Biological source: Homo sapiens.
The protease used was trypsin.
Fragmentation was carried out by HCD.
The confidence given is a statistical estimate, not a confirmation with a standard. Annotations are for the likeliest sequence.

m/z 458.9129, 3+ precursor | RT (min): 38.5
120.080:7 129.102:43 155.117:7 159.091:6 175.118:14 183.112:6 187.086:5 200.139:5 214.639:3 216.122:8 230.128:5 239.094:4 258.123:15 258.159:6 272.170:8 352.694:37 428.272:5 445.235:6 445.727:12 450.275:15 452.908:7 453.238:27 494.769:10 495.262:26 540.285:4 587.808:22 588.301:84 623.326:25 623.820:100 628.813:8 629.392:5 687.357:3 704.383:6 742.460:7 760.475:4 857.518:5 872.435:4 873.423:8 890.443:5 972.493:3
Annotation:
ion	m/z
y_1 +R	175.118
y_2 +P	272.170
y_3 +R	428.272
y_3++	214.639
y_5 +FE	704.383
y_5++	352.694
y_7 +AN[Deamidated]	890.443
y_7++	445.727
y_8++ +V	495.262
y_9++ +W	588.301
y_10++ +A	623.820
b_2 +KA	200.139
y_4-NH3	540.285
y_5-NH3	687.357
y_7-H2O	872.435
y_7-NH3	873.423
y_8-NH3	972.493
b_2-NH3	183.112
precursor-H2O+++	452.908
precursor-NH3+++	453.238
int(AW-CO)	230.128
int(AW)	258.123
Imm-F	120.080
Imm-W	159.091
Potential peptides:
  KAWVAN[Deamidated]FERPR [0.99]
Modified residues: deamidation on N6; Monoisotopic mass: 1373.7204 Da; Matched intensity: 69%; Protein: Cryptochrome-1 (CRY1, Q16526); Measured neutral mass: 1373.717 Da; Order not shown by the fragments: A5-N6, F7-E8